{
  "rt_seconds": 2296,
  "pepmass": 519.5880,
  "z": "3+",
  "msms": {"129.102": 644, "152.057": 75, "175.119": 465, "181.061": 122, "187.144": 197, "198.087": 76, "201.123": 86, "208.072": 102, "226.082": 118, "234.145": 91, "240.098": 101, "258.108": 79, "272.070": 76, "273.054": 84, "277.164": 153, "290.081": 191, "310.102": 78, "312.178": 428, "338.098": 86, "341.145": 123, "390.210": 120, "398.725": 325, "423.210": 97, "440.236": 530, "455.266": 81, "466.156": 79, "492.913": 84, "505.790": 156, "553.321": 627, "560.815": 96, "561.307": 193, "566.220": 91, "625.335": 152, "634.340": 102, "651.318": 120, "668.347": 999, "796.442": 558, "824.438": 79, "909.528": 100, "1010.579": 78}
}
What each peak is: 175.119 y1, 312.178 y2, 440.236 y3, 553.321 y4, 277.164 y4^2, 668.347 y5, 796.442 y6, 398.725 y6^2, 909.528 y7, 455.266 y7^2, 1010.579 y8, 505.790 y8^2, 634.340 y10^2, 290.081 b2, 423.210 y3-NH3, 651.318 y5-NH3, 390.210 y6-NH3^2, 560.815 y9-H2O^2, 561.307 y9-NH3^2, 625.335 y10-H2O^2, 272.070 b2-H2O, 273.054 b2-NH3, 240.098 internal EQ-H2O, 258.108 internal EQ
Rank 1: (+43.01)-N(+0.98)MEQTIKDLQHR - 0.99
Molecular formula: C63H105N21O23S
Precursor mass error: +0.6 ppm
Intensity explained: 74%
Bonds covered: 9 of 11
Order not shown by the fragments: N1-M2, E3-Q4

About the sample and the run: The sample was obtained from Homo sapiens. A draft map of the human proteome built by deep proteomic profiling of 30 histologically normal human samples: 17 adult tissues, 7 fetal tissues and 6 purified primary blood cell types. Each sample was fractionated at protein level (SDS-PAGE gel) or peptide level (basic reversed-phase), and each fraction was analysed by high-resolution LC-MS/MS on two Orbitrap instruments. Sample conditions: clinical group: histologically normal; time: fetal; material: heart; extract: basic reversed-phase peptide fractionation; method: basic reversed-phase fractionation, LTQ Orbitrap Elite; fraction: 18. Proteolytic enzyme: trypsin. Precursor fragmentation: HCD.